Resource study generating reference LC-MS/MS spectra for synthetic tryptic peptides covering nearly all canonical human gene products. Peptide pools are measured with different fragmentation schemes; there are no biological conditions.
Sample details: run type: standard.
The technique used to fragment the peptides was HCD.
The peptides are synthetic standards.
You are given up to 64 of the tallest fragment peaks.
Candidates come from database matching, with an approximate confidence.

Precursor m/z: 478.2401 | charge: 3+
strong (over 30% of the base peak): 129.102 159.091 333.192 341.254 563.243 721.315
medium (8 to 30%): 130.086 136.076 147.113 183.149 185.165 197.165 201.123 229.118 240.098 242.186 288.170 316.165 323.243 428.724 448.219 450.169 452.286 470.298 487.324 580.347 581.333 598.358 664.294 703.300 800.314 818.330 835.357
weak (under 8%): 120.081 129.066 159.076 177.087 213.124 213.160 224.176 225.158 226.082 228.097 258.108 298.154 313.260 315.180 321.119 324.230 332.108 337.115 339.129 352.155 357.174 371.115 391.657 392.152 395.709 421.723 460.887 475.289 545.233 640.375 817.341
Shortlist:
#1 KLVEQNGTDDWK | 99%
Elemental formula: C62H97N17O22
Precursor mass error: -0.7 ppm
Explained intensity: 77%
Observed mass: 1431.698 Da
Residues the ladder does not order: K1-L2
Peak assignments: y2 = 333.192; y1-H2O = 129.102; y4 = 563.243; b3 = 341.254; imm(W) = 159.091; y6 = 721.315; b4 = 470.298; y3 = 448.219; y1 = 147.113; y5 = 664.294; b3-H2O = 323.243; b5 = 598.358; y7-NH3 = 818.330; b4-H2O = 452.286; y6-H2O = 703.300; internal-VE-CO = 201.123; internal-EQ-H2O = 240.098; internal-LV-CO = 185.165; y1-NH3 = 130.086; b2 = 242.186; y2-NH3 = 316.165; y7 = 835.357; b5-NH3 = 581.333; internal-VE = 229.118; b5-H2O = 580.347; internal-LV = 213.160; a3 = 313.260; b2-NH3 = 225.158; internal-EQ = 258.108; y7-H2O = 817.341; b2-H2O = 224.176; b3-NH3 = 324.230; internal-VEQ = 357.174; internal-TDD = 332.108; y2-H2O = 315.180; y6-H2O++ = 352.155; internal-GT = 159.076; y4-H2O = 545.233